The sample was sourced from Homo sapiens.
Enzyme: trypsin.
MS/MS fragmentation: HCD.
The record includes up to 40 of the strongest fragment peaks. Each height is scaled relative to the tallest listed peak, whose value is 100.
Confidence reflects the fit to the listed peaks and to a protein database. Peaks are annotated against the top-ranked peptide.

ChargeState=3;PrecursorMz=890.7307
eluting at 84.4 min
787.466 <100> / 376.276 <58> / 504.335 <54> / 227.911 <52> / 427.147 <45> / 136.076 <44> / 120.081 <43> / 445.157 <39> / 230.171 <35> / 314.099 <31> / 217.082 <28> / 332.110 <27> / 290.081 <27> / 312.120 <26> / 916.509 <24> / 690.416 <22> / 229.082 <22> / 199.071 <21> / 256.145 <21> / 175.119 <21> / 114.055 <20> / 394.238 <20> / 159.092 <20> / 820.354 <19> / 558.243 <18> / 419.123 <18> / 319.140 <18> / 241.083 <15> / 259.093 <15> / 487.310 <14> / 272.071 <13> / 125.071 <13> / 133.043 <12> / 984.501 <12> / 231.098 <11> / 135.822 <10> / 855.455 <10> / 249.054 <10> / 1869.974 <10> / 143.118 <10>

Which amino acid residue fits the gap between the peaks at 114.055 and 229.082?
Gap: 115.027 | Match: aspartate (D) | Residue mass: 115.027

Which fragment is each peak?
{"376.28": "y1", "504.34": "y2", "690.42": "y3", "787.47": "y4", "394.24": "y4(2+)", "916.51": "y5", "114.06": "b1", "229.08": "b2", "445.16": "b4", "558.24": "b5", "487.31": "y2-17", "312.12": "b3-18", "427.15": "b4-18", "199.07": "int. DT-18", "217.08": "int. DT", "231.10": "int. EE-28", "241.08": "int. EE-18", "259.09": "int. EE", "272.07": "int. EC[Carbamidomethyl]-18", "290.08": "int. EC[Carbamidomethyl]", "314.10": "int. DTD-18", "332.11": "int. DTD", "419.12": "int. EC[Carbamidomethyl]E", "120.08": "imm F", "133.04": "imm C(cam)", "159.09": "imm W", "230.17": "cleaved tag"}

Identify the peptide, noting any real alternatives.
[Acetyl]-ADTDLFMEC[Carbamidomethyl]EEEELEPWQK[TMT6plex]
Probability correct: 0.99
Other contenders: none

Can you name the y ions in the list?
y1, y2, y3, y4 and y5.

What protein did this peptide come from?
Pogo transposable element with ZNF domain (POGZ, Q7Z3K3), residues 2 to 20.